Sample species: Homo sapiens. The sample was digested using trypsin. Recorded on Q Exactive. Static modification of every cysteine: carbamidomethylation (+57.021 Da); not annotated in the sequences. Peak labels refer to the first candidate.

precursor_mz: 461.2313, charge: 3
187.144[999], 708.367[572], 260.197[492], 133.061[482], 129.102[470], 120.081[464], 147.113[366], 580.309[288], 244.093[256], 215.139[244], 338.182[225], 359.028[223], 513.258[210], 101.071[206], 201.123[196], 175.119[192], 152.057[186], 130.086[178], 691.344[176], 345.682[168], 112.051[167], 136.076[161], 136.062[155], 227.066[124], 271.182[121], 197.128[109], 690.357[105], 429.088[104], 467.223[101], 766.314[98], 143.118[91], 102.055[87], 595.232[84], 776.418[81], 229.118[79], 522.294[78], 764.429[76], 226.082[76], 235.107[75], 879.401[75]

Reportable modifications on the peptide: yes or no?
Modifications to report: none.

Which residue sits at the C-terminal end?
Lysine, written K.

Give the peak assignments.
147.113 (y1 +K), 260.197 (y2 +L), 522.294 (y4 +FD), 764.429 (y6 +NK), 513.258 (y8²⁺ +TC), 244.093 (b2 +DQ), 129.102 (y1-H2O), 130.086 (y1-NH3), 226.082 (b2-H2O), 227.066 (b2-NH3), 691.344 (precursor²⁺), 101.071 (Imm-Q), 120.081 (Imm-F)

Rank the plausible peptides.
DQLTCNKFDLK (99%)